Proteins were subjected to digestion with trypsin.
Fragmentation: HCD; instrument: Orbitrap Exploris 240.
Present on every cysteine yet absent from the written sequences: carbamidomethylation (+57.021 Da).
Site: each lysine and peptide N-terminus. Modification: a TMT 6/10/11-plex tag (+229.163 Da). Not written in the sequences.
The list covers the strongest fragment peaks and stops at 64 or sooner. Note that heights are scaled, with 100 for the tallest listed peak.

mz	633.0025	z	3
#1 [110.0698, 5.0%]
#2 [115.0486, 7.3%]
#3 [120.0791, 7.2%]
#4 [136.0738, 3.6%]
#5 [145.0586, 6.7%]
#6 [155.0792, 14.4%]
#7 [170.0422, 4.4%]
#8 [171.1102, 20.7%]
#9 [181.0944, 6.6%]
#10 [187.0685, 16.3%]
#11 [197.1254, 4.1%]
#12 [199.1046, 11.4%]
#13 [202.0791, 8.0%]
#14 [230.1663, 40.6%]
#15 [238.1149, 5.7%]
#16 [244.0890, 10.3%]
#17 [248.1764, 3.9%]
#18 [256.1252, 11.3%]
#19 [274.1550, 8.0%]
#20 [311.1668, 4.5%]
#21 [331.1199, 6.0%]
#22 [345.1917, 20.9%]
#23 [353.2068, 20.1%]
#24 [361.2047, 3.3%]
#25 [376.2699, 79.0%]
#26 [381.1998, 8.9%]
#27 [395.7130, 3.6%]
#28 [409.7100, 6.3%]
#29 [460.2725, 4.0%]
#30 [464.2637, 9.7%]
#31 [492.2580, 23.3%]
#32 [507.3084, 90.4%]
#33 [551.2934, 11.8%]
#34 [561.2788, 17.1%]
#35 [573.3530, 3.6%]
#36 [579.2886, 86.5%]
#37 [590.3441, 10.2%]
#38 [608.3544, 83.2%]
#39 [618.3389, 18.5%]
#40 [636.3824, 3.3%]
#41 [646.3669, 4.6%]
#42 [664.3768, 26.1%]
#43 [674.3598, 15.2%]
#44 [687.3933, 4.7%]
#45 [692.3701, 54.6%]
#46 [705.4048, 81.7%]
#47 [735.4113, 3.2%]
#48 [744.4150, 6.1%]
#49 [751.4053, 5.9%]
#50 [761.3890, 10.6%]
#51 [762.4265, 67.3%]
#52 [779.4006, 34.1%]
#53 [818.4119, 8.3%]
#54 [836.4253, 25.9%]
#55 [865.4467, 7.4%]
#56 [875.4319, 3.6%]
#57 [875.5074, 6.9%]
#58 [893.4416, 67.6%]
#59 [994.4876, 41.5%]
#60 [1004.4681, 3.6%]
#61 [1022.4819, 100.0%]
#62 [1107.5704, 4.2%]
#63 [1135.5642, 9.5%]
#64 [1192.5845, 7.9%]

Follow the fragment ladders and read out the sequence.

The precursor sits at m/z 633.0025 with charge 3+, so the neutral mass is 1895.986 Da.

From a start of water plus a proton (19.018), the y ions read from the C-terminal end:
y1 376.2699: +357.2521 = K(+229.16)
y2 507.3084: +131.0385 = M
y3 608.3544: +101.0460 = T
y4 705.4048: +97.0504 = P
y5 762.4265: +57.0217 = G
y6 875.5074: +113.0809 = L/I
Intact peptide (MH+) less the final y ion: 1021.49 = a gap, left open

b series read N-terminus first; origin at a proton (1.007):
b1 345.1917: +344.1844 = D with the terminal +229.16
b2 492.2580: +147.0663 = F
b3 579.2886: +87.0306 = S
b4 692.3701: +113.0815 = L/I
b5 779.4006: +87.0305 = S
b6 836.4253: +57.0247 = G
b7 893.4416: +57.0163 = G
b8 1022.4819: +129.0403 = E
b9 1135.5642: +113.0823 = L/I
b10 1192.5845: +57.0203 = G

Assigned peptide DFSISGGELGPTMK, theoretical mass 1896.007 Da. The mass differences alone cannot distinguish L from I.

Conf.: 0.99
What each peak is: int GG = 115.0486; immonium F = 120.0791; int SG = 145.0586; int GP = 155.0792; int LG = 171.1102; int PT-H2O = 181.0944; int GE = 187.0685; int PT = 199.1046; int SGG = 202.0791; whole tag = 230.1663; int GPT-H2O = 238.1149; int GGE = 244.0890; int GPT = 256.1252; int SGGE = 331.1199; b1+ = 345.1917; y4++ = 353.2068; y1+ = 376.2699; a2+ = 464.2637; b2+ = 492.2580; y2+ = 507.3084; a3+ = 551.2934; b3-H2O+ = 561.2788; b3+ = 579.2886; y3-H2O+ = 590.3441; y3+ = 608.3544; a4+ = 664.3768; b4-H2O+ = 674.3598; y4-H2O+ = 687.3933; b4+ = 692.3701; y4+ = 705.4048; y5-H2O+ = 744.4150; a5+ = 751.4053; b5-H2O+ = 761.3890; y5+ = 762.4265; b5+ = 779.4006; b6-H2O+ = 818.4119; b6+ = 836.4253; a7+ = 865.4467; b7-H2O+ = 875.4319; y6+ = 875.5074; b7+ = 893.4416; a8+ = 994.4876; b8-H2O+ = 1004.4681; b8+ = 1022.4819; a9+ = 1107.5704; b9+ = 1135.5642; b10+ = 1192.5845